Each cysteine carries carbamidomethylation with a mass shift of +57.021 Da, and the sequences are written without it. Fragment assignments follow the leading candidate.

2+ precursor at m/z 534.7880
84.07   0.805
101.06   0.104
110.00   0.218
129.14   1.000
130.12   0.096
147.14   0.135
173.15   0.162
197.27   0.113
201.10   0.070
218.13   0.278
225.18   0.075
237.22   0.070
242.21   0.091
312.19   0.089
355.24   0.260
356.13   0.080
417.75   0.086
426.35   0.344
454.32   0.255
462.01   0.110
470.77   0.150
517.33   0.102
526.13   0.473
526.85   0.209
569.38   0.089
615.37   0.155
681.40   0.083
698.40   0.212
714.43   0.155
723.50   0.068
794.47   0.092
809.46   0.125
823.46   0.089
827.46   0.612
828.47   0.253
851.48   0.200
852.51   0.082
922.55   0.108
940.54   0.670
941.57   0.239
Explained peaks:
147.14  y1
218.13  y2
355.24  y3
454.32  y4
569.38  y5
698.40  y6
827.46  y7
940.54  y8
470.77  y8^2
242.21  b2
615.37  b5
714.43  b6
851.48  b7
426.35  b7^2
922.55  b8
129.14  y1-H2O
201.10  y2-NH3
681.40  y6-NH3
809.46  y7-H2O
225.18  b2-NH3
823.46  a7
462.01  b8^2 or y8-H2O^2
526.13  parent-H2O^2
110.00  imm(H)
356.13  y3 M+1
828.47  y7 M+1
852.51  b7 M+1
941.57  y8 M+1
Putative peptide: KLEEDVHAK
Conf.: 0.99
Alternatives: -
Modifications: none
Chemical formula: C46H77N13O16
Calculated mass: 1067.5611 Da
Matched intensity: 77%
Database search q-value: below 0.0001
From protein: G protein gamma domain-containing protein (TGME49_252880, S8FDT0)
Location: 946-954
Protein's organism: Toxoplasma gondii
Order taken from the database: none

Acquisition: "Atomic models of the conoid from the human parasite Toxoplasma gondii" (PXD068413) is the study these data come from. The sample analysed here came from Toxoplasma gondii. Digestion was done with trypsin. What were the spectra measured on? Orbitrap Eclipse. The fragment scans are low resolution (about ±0.5 m/z).